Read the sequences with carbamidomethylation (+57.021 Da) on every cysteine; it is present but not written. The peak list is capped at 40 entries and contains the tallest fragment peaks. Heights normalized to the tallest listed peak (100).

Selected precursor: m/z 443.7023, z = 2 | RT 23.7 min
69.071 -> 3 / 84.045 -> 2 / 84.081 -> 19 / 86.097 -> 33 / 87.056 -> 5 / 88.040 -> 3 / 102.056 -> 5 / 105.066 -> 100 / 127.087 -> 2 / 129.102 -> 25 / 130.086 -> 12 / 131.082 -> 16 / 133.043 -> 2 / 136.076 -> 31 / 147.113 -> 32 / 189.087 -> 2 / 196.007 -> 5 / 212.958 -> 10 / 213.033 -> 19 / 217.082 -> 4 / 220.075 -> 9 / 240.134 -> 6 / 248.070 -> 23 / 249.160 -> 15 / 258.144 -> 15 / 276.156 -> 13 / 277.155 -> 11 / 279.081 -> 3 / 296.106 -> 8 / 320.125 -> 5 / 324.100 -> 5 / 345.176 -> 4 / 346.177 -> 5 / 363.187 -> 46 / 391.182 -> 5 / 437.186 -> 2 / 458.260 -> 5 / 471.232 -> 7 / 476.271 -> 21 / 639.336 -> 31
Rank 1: SCYLSEK, almost certain
Elemental formula: C37H59N9O14S
Calculated mass: 885.3902 Da
Mass error: -0.2 ppm
Bond coverage: 5 of 6
Source protein: Apple domain-containing protein (DPMN_062230, A0A9D4C9F4)
Position in protein: 277-283
Residues the ladder does not order: S1-C2
Peaks accounted for:
m/z 84.045: E-H2O immonium
m/z 84.081: K-NH3 immonium
m/z 86.097: L/I immonium
m/z 102.056: E immonium
m/z 129.102: y1-H2O+
m/z 130.086: y1-NH3+
m/z 133.043: C(cam) immonium
m/z 136.076: Y immonium
m/z 147.113: y1+
m/z 189.087: int(SE-CO)
m/z 217.082: int(SE)
m/z 220.075: a2+
m/z 248.070: b2+
m/z 249.160: int(YL-CO)
m/z 258.144: y2-H2O+
m/z 276.156: y2+
m/z 277.155: int(YL)
m/z 296.106: int(CY-CO)
m/z 324.100: int(CY)
m/z 345.176: y3-H2O+
m/z 363.187: y3+
m/z 391.182: y6-H2O++
m/z 437.186: int(CYL)
m/z 458.260: y4-H2O+
m/z 476.271: y4+
m/z 639.336: y5+

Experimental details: Sample: Dreissena polymorpha. Enzyme: trypsin. The mass spectrometer used for acquisition was Q Exactive HF.